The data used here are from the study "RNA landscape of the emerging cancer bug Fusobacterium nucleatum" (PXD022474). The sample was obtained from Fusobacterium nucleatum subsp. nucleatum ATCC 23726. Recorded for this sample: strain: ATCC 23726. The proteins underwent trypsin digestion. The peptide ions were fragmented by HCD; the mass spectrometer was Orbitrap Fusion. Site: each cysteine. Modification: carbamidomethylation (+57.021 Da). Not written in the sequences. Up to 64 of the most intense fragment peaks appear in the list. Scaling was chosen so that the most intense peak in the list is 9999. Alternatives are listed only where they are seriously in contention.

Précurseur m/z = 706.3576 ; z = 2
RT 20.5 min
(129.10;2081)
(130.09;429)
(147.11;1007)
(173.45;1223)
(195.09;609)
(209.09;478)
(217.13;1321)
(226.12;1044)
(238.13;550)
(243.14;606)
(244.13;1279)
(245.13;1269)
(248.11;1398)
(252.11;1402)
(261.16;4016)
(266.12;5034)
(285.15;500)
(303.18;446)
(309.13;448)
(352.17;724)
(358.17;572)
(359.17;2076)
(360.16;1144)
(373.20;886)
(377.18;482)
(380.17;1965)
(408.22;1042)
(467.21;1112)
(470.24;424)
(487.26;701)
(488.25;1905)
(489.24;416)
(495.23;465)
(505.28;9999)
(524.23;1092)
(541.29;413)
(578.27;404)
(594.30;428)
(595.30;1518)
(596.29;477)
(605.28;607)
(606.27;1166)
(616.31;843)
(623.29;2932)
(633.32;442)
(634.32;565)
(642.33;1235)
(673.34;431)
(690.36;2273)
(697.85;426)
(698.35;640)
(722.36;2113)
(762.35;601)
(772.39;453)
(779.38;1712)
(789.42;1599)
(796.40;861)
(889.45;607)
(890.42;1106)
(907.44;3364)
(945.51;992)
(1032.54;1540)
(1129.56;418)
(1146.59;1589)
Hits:
#1 AGHNSGVVGQPFNK | 0.99
Precursor mass error: +0.2 ppm
Share of listed intensity explained: 85%
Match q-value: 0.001
From protein: Major outer membrane protein (HMPREF0397_1003, D5RCR8)
Position in protein: 201-214
Cleavage: one end was not made by the enzyme
Order not fixed by the main ion series: A1-G2
Marked peaks:
505.28,y4
266.12,b3
261.16,y2
907.44,b10
623.29,b7
690.36,y6
722.36,b8
129.10,y1-H2O
359.17,int. PFN
380.17,b4
488.25,y4-NH3
779.38,b9
789.42,y7
1146.59,y11
1032.54,y10
595.30,a7
252.11,int. HN
248.11,b3-H2O
217.13,int. PF-CO
244.13,y2-NH3
245.13,int. PF
642.33,y12++
606.27,b7-NH3
467.21,b5
524.23,b6
226.12,int. QP
408.22,y3
147.11,y1
945.51,y9
616.31,y5-NH3
352.17,a4
487.26,y4-H2O
698.35,precursor-NH3++ M+1
195.09,int. GH
605.28,b7-H2O
243.14,y2-H2O
762.35,b9-NH3
358.17,int. NSGV
238.13,a3
309.13,int. GHN
673.34,y6-NH3
130.09,y1-NH3
697.85,precursor-NH3++
1129.56,y11-NH3